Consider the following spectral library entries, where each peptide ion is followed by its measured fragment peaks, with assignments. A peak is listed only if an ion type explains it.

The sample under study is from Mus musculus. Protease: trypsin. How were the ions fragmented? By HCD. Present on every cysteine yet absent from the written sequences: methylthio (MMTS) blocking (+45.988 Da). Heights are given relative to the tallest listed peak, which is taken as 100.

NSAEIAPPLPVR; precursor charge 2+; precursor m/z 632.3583
102.06 11 (imm. E)
175.12 17 (y1)
202.08 30 (b2)
255.11 8 (b3-H2O)
273.12 13 (b3)
314.17 6 (int(AEI))
339.72 6 (y6²⁺)
371.24 6 (y3)
402.16 23 (b4)
515.25 6 (b5)
581.38 6 (y5)
678.43 100 (y6)
749.47 53 (y7)
862.55 27 (y8)
991.60 17 (y9)
1062.63 6 (y10)
Assignment confidence: high

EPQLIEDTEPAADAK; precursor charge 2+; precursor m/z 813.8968
147.11 7 (y1)
199.11 3 (a2)
209.09 2 (b2-H2O)
214.15 5 (int(QL-CO))
217.08 2 (int(DT))
218.15 5 (y2)
226.12 7 (int(PQ))
242.15 4 (int(QL))
333.18 6 (y3)
337.15 100 (b3-H2O)
355.16 25 (b3)
426.20 2 (int(PAADA))
450.23 31 (b4-H2O)
468.25 6 (b4)
563.32 7 (b5-H2O)
572.30 41 (y6)
701.35 6 (y7)
802.39 12 (y8)
917.42 17 (y9)
1028.45 10 (y10-H2O)
1046.46 49 (y10)
1159.55 33 (y11)
1272.64 10 (y12)
Assignment confidence: high

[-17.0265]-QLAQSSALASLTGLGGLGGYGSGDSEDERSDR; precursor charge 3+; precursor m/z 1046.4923
175.12 29 (y1)
198.09 5 (int(QS-H2O))
200.10 30 (int(AQ))
216.10 6 (int(QS))
268.17 8 (a3)
296.16 23 (b3)
313.19 22 (int(LAQ))
424.22 48 (b4)
493.24 9 (b5-H2O)
511.25 36 (b5)
580.27 14 (b6-H2O)
651.31 43 (b7-H2O)
662.32 10 (y5)
736.80 7 (y13²⁺)
782.40 8 (b8)
793.82 10 (y15²⁺)
878.88 10 (y17²⁺)
907.38 29 (y18²⁺)
963.93 8 (y19²⁺)
992.44 29 (y20²⁺)
992.94 41 (y20²⁺ 13C)
993.43 37 (y8)
1042.96 54 (y21²⁺)
1099.50 30 (y22²⁺)
1143.02 58 (y23²⁺)
1169.54 7 (y24-H2O²⁺)
1170.02 23 (y24-NH3²⁺)
1178.53 100 (y24²⁺)
1235.08 64 (y25²⁺)
1270.60 50 (y26²⁺)
1314.11 34 (y27²⁺)
1357.63 47 (y28²⁺)
Assignment confidence: high

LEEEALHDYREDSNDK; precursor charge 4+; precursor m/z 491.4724
147.11 15 (y1)
215.14 50 (a2)
231.10 20 (int(EE-CO))
241.08 17 (int(EE-H2O))
243.13 22 (b2)
253.09 10 (int(HD))
259.09 14 (int(EE))
330.13 6 (int(EEA))
426.85 11 (y10³⁺)
463.21 13 (y4)
488.22 8 (y12³⁺)
513.73 100 (y8²⁺)
531.24 7 (y13³⁺)
571.24 24 (y9²⁺)
574.25 18 (y14³⁺)
617.27 16 (y15³⁺)
631.26 6 (y10-NH3²⁺)
639.77 74 (y10²⁺)
696.31 35 (y11²⁺)
731.83 43 (y12²⁺)
787.35 9 (y13-H2O²⁺)
787.83 11 (y13-NH3²⁺)
796.35 32 (y13²⁺)
1026.45 6 (y8)
1141.47 6 (y9)
Assignment confidence: high

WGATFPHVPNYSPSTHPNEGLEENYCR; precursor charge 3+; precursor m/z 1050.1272
159.09 10 (imm. W)
175.12 6 (y1)
207.12 5 (int(PH-CO))
209.14 5 (int(HV-CO))
212.10 15 (int(PN))
235.12 57 (int(PH))
237.13 5 (int(HV))
244.11 11 (b2)
315.14 9 (b3)
334.19 15 (int(PHV))
375.17 6 (int(PNY))
398.18 8 (b4-H2O)
462.20 7 (int(PNYS))
545.25 5 (b5-H2O)
563.26 5 (b5)
601.22 9 (y4)
685.28 9 (y11²⁺)
730.26 9 (y5)
744.80 4 (y12-H2O²⁺)
769.38 4 (a7)
797.37 12 (b7)
859.31 8 (y6)
878.43 7 (b8-H2O)
896.37 6 (y15²⁺)
939.89 5 (y16²⁺)
940.39 7 (y16²⁺ 13C)
1029.41 21 (y8)
1117.97 6 (y19-H2O²⁺)
1118.46 12 (y19-NH3²⁺)
1126.97 51 (y19²⁺)
1127.47 90 (y19²⁺ 13C)
1158.45 9 (y9)
1176.50 5 (y20²⁺)
1177.00 12 (y20²⁺ 13C)
1272.50 12 (y10)
1293.56 9 (y22²⁺)
1294.06 22 (y22²⁺ 13C)
1352.52 6 (y11-NH3)
1357.63 5 (b12)
1358.64 5 (b12 13C)
1369.55 100 (y11)
1506.61 11 (y12)
1507.62 12 (y12 13C)
1607.66 5 (y13)
1642.76 4 (b15)
1791.74 12 (y15)
1792.75 15 (y15 13C)
1878.77 5 (y16)
1879.77 6 (y16 13C)
Assignment confidence: high

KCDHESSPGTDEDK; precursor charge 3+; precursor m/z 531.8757
110.07 29 (imm. H)
129.10 37 (y1-H2O)
130.09 19 (y1-NH3)
147.11 20 (y1)
262.14 32 (y2)
267.11 6 (int(HE))
321.60 17 (b5-NH3²⁺)
330.12 18 (b5²⁺)
364.63 7 (b6-H2O²⁺)
365.12 7 (b6-NH3²⁺)
371.15 15 (int(PGTD))
373.17 12 (y3-H2O)
373.63 21 (b6²⁺)
381.17 90 (y7²⁺)
391.18 12 (y3)
402.09 6 (int(CDH))
408.14 25 (b7-H2O²⁺)
408.64 14 (b7-NH3²⁺)
417.15 7 (b7²⁺)
506.21 7 (y4)
513.16 6 (b4-NH3)
526.20 7 (prec-NH3³⁺)
530.19 28 (b4)
601.25 6 (y11²⁺)
607.26 19 (y5)
615.23 18 (int(PGTDED))
659.23 6 (b5)
664.28 58 (y6)
733.26 17 (y13²⁺)
743.32 11 (y7-H2O)
761.33 100 (y7)
815.28 20 (b7-H2O)
833.29 29 (b7)
848.36 15 (y8)
935.40 24 (y9)
Assignment confidence: high